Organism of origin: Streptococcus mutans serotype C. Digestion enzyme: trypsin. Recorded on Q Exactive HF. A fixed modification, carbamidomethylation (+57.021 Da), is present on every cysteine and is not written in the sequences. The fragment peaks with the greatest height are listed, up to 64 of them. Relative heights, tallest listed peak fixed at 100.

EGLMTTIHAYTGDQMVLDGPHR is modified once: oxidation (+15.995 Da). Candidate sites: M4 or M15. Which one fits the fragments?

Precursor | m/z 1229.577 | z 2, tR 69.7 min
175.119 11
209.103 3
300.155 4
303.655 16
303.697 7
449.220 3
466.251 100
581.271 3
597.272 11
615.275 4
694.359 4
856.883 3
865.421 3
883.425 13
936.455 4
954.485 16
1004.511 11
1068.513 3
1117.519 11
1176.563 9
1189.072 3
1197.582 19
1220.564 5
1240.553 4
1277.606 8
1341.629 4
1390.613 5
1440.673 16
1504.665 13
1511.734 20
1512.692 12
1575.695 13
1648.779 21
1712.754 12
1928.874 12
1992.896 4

The position is M15, as in EGLMTTIHAYTGDQM[Oxidation]VLDGPHR. On the basis of b8 at 883.425, b9 at 954.485 and y14 at 1575.695, the site that fits is M15, not M4.

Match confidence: 0.99
Explained peaks:
ion	m/z
y1	175.119
y4	466.251
y5	581.271
y6	694.359
y9	1068.513
y11	1240.553
y12	1341.629
y13	1504.665
y14	1575.695
y15	1712.754
y15²⁺	856.883
b3	300.155
b8	883.425
b9	954.485
b10	1117.519
b13	1390.613
b18	1992.896
y4-NH3	449.220
y9-CH4SO	1004.511
y11-CH4SO	1176.563
y12-CH4SO	1277.606
y13-CH4SO	1440.673
b6-H2O	615.275
b8-H2O	865.421
b9-H2O	936.455
b18-CH4SO	1928.874
precursor-H2O²⁺	1220.564
int(HA)	209.103